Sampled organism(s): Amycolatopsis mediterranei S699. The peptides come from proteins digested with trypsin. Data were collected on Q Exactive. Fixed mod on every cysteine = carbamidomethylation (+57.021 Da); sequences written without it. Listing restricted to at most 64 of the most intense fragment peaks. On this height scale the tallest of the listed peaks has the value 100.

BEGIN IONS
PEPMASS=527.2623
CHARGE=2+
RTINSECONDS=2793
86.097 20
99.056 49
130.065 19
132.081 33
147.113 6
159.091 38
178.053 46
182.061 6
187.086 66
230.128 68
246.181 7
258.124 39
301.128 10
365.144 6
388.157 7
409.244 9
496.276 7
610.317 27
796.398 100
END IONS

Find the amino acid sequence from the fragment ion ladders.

Given a precursor m/z of 527.2623 and a charge of 2+, the neutral mass equals 1052.510 Da.

y series, reading in from the C-terminus, initial value water plus a proton (19.018):
y1 147.113: +128.095 = K
y2 246.181: +99.068 = V
y3 409.244: +163.063 = Y
y4 496.276: +87.032 = S
y5 610.317: +114.041 = N
y6 796.398: +186.081 = W
From the final y ion to the whole peptide (MH+): 257.12 = a mass that would fit A + W, or E + K, or E + Q

Together the steps give <257.12>WNSYVK, with each open stretch written as its mass.

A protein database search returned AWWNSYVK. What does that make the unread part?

The gap of 257.12 is AW, calculated 257.116.
Calculated mass 1052.508 Da; observed 1052.510 Da.

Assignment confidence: very strong, 99%
Matched peaks: 147.113 is y1; 159.091 is Imm-W; 230.128 is a2; 246.181 is y2; 258.124 is b2; 301.128 is internal WN; 365.144 is internal NSY; 409.244 is y3; 496.276 is y4; 610.317 is y5; 796.398 is y6